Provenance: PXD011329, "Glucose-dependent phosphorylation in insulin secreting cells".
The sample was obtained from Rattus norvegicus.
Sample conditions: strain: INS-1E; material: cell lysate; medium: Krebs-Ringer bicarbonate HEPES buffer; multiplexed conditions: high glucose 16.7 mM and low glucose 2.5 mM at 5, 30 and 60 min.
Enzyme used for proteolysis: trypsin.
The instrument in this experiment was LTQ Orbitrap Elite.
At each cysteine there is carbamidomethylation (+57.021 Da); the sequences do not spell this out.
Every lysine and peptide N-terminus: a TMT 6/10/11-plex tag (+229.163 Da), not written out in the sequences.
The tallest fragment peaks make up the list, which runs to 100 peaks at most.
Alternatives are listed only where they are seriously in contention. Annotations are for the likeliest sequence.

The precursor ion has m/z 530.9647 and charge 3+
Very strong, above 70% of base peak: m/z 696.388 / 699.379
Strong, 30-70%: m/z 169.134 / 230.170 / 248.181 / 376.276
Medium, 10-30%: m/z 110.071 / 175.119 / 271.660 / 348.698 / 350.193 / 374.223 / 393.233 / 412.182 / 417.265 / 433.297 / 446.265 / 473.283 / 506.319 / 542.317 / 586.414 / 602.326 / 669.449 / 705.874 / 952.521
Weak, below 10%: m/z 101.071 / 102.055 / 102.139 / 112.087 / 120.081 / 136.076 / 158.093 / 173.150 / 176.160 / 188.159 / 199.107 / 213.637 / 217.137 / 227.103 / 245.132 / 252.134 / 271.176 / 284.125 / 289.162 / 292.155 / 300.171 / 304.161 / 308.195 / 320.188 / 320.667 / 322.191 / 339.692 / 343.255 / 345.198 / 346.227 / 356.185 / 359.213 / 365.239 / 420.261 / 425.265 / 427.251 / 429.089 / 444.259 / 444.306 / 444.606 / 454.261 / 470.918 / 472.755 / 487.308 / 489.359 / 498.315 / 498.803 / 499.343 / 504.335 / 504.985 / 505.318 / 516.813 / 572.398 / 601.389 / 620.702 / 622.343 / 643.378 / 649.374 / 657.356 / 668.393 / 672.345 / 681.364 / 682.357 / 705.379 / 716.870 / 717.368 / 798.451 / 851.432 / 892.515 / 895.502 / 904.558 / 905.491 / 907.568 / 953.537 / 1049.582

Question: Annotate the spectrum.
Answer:
101.07 immonium Q
102.06 immonium E
112.09 immonium R-NH3
158.09 y1-NH3
175.12 y1
230.17 intact tag
252.13 PPG internal
271.18 y2-NH3
284.13 PEG internal
346.23 a2
350.19 y6++
374.22 b2
412.18 PEGQ internal
417.27 a3
427.25 b3-H2O
473.28 y4
542.32 b4
602.33 y5
668.39 a6
681.36 y6-H2O
682.36 y6-NH3
696.39 b6
699.38 y6
798.45 y7
892.52 b8
895.50 y8
952.52 y9
1049.58 y10

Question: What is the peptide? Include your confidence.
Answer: GSAPPGPVPEGQIR (confidence 99%)

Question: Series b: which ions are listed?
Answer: b2, b4, b6 and b8.

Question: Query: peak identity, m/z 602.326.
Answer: Identity of m/z 602.326: y5 - the last 5 residues (EGQIR), charge 1+.